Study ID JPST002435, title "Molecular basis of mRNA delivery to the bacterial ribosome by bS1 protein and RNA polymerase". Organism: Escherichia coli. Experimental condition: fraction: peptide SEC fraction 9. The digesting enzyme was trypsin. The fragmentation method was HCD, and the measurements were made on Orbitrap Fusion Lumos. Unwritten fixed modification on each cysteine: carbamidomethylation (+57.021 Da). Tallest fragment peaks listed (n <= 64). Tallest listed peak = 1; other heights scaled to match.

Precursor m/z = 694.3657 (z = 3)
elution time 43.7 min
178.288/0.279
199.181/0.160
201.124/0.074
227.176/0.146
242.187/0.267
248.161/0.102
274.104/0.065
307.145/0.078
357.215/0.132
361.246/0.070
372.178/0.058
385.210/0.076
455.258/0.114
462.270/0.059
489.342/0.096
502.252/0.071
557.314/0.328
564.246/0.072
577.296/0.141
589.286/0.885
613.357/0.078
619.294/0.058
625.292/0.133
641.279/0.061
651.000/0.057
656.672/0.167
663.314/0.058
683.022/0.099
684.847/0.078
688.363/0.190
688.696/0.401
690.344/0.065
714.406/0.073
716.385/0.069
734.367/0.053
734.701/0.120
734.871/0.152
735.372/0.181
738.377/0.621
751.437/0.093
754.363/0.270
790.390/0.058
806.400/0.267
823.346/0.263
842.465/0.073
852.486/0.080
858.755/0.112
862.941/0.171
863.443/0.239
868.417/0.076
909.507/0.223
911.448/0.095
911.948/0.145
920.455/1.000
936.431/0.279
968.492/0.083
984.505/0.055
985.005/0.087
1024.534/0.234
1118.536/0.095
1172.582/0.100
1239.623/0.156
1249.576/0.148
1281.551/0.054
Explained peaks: b(2) (242.187), y(2) (248.161), int(DGT) (274.104), b(3) (357.215), y(3) (361.246), int(DLE[Methyl]) (372.178), y(8)²⁺ (455.258), y(4) (489.342), b(5) (613.357), y(17)³⁺ (656.672), parent-H2O³⁺ (688.363), parent-NH3³⁺ (688.696), b(6) (714.406), y(13)²⁺ (734.871), y(13)²⁺ iso1 (735.372), y(6) (751.437), y(14)²⁺ (806.400), b(7) (842.465), y(7) (852.486), y(15)²⁺ (862.941), y(15)²⁺ iso1 (863.443), y(8) (909.507), y(16)-H2O²⁺ (911.448), y(16)-NH3²⁺ (911.948), y(16)²⁺ (920.455), y(17)²⁺ (984.505), y(17)²⁺ iso1 (985.005), y(9) (1024.534), b(10) (1172.582), y(11) (1239.623)
Proposed peptides:
- LKDLE[Methyl]TQSQDGTFDKLTK [probable, 90%]
Monoisotopic mass: 2080.0688 Da | Precursor error: +3.1 ppm | Bonds covered: 14 of 17 | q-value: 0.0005 | Source protein: Small ribosomal subunit protein uS2 (rpsB, P0A7V2) | Taxon: Escherichia coli